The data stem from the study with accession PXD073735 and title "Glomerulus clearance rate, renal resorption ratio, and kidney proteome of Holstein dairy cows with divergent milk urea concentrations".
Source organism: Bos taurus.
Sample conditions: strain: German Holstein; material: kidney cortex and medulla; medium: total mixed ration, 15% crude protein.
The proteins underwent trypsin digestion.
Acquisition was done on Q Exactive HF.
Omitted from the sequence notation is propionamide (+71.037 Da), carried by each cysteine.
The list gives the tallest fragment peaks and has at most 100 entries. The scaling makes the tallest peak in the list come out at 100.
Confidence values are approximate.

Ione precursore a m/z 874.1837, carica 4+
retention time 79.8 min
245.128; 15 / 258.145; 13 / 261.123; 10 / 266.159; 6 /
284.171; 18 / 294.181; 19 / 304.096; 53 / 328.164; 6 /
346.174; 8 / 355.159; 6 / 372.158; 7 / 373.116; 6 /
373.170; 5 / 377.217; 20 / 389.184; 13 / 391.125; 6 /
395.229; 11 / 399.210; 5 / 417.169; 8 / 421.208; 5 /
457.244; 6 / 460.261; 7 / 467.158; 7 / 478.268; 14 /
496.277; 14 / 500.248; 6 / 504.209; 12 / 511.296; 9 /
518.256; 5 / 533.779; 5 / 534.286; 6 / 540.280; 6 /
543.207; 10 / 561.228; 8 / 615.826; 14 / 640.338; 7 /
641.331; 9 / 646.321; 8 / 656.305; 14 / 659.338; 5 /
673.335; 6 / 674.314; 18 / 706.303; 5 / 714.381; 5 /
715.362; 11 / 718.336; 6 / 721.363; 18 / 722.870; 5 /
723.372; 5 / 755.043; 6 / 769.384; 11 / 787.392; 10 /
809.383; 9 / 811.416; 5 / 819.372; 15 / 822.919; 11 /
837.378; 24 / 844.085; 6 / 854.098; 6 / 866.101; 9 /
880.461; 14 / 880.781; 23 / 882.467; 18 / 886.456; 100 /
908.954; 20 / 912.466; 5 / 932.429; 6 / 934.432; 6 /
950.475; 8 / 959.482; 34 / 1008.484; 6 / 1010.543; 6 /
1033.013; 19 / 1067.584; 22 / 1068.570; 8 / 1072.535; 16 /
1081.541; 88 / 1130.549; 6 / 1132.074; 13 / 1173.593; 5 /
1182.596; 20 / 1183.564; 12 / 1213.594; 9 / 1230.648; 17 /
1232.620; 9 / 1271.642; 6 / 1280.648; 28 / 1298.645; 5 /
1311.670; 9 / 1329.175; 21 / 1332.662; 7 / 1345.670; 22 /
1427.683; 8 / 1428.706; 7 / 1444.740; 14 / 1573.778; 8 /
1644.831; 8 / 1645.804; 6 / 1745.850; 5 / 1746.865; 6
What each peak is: 284.171 y_2 +HK | 511.296 y_4 +NL | 640.338 y_5 +E | 769.384 y_6 +E | 882.467 y_7 +L | 1010.543 y_8 +K | 1067.584 y_9 +G | 534.286 y_9^2 | 1230.648 y_10 +Y | 615.826 y_10^2 | 1345.670 y_11 +D | 673.335 y_11^2 | 1444.740 y_12 +V | 722.870 y_12^2 | 1573.778 y_13 +E | 787.392 y_13^2 | 1644.831 y_14 +A | 822.919 y_14^2 | 1745.850 y_15 +T | 908.954 y_16^2 +A | 959.482 y_17^2 +T | 1033.013 y_18^2 +F | 1081.541 y_19^2 +P | 721.363 y_19^3 | 1132.074 y_20^2 +T | 755.043 y_20^3 | 1182.596 y_21^2 +T | 1280.648 y_23^2 +PV | 854.098 y_23^3 | 1329.175 y_24^2 +P | 886.456 y_24^3 | 304.096 b_3 +GMD | 504.209 b_5 +LS | 561.228 b_6 +G | 674.314 b_7 +I | 837.378 b_8 +Y | 934.432 b_9 +P | 1130.549 b_11 +PV | 1332.662 b_13 +TT | 1427.683 b_27^2 | 266.159 y_2-18 | 950.475 y_17-18^2 | 1072.535 y_19-18^2 | 1173.593 y_21-18^2 | 1271.642 y_23-18^2 | 656.305 b_7-18 | 819.372 b_8-18 | 1213.594 b_12-18 | 646.321 a_7 | 809.383 a_8 | 245.128 internal PF | 258.145 internal LSG | 261.123 internal YP | 294.181 internal PPV | 328.164 internal TPF-18 | 346.174 internal TPF | 373.170 internal DLSG | 395.229 internal PPVT | 421.208 internal SGIY | 457.244 internal YPPV | 496.277 internal PPVTT | 518.256 internal PFTAT | 723.372 y_12^2 M+1 | 1746.865 y_15 M+1
Proposed sequence: GMDLSGIYPPVTTPFTATAEVDYGKLEENLHK
Posterior probability: 99%
PTMs: none
Precursor mass error: -1.9 ppm
Share of listed intensity explained: 76%
Bonds covered: 25 of 31
Species: Bos taurus
Precursor neutral mass: 3492.706 Da
Residues the ladder does not order: G1-D3, L4-S5, P10-V11, N29-L30, H31-K32